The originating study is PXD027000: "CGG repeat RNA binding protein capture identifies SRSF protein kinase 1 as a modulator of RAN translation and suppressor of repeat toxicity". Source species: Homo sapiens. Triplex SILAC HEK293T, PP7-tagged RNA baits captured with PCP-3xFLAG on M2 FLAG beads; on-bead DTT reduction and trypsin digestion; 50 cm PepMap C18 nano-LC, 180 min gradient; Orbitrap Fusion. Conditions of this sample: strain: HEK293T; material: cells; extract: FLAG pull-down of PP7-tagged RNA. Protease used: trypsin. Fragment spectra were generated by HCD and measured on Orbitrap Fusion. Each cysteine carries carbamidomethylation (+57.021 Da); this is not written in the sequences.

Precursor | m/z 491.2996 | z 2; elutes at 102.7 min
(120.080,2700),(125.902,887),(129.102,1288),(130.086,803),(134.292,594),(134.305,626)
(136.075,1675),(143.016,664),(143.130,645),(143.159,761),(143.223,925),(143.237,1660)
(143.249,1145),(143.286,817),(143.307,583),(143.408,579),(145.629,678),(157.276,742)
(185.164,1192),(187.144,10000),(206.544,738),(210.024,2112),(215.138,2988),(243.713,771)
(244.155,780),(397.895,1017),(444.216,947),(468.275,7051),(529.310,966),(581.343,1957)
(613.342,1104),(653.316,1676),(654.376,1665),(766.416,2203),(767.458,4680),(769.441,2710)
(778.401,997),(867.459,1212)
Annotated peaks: imm(Y) = 136.08, a2 = 187.14, b2 = 215.14, y4 = 468.28, y6 = 654.38, y7 = 767.46
Top hit: TLLSVPGYK[+4.0251] (confidence 50%)
Measured neutral mass: 980.585 Da